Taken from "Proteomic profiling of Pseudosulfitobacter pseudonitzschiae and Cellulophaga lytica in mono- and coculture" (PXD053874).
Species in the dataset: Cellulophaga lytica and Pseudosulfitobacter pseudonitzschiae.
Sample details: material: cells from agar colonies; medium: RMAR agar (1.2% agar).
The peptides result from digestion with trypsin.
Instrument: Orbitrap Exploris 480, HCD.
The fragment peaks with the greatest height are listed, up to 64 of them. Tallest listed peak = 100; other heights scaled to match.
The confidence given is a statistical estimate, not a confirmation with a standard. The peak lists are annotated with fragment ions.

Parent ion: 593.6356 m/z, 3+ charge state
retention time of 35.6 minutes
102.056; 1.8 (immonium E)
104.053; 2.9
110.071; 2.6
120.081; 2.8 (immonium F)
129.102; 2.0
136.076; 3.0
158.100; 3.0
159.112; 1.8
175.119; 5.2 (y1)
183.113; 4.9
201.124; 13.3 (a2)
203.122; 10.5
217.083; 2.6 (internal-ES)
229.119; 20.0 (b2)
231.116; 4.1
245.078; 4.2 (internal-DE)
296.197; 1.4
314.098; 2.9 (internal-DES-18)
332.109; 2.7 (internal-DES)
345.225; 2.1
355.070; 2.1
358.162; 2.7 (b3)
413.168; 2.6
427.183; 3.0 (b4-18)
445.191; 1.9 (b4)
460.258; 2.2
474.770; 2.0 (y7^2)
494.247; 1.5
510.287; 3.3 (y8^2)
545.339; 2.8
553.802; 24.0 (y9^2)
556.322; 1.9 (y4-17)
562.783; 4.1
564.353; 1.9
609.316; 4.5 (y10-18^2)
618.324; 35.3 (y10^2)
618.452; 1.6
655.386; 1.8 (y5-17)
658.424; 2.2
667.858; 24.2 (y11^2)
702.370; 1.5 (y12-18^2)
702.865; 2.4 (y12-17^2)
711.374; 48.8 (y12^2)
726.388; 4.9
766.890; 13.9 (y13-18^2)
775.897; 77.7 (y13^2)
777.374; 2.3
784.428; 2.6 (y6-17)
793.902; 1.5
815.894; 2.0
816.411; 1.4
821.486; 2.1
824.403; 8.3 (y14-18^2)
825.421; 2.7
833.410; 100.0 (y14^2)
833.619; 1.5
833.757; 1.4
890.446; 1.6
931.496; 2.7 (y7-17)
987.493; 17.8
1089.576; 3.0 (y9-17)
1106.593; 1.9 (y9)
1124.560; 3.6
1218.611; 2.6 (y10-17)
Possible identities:
1) IDESVESAFEVLRER: 99%
Formula: C76H123N21O28
Theoretical neutral mass: 1777.8846 Da
Error: +0.2 ppm
Protein's organism: Cellulophaga lytica
Residues the ladder does not order: F9-E14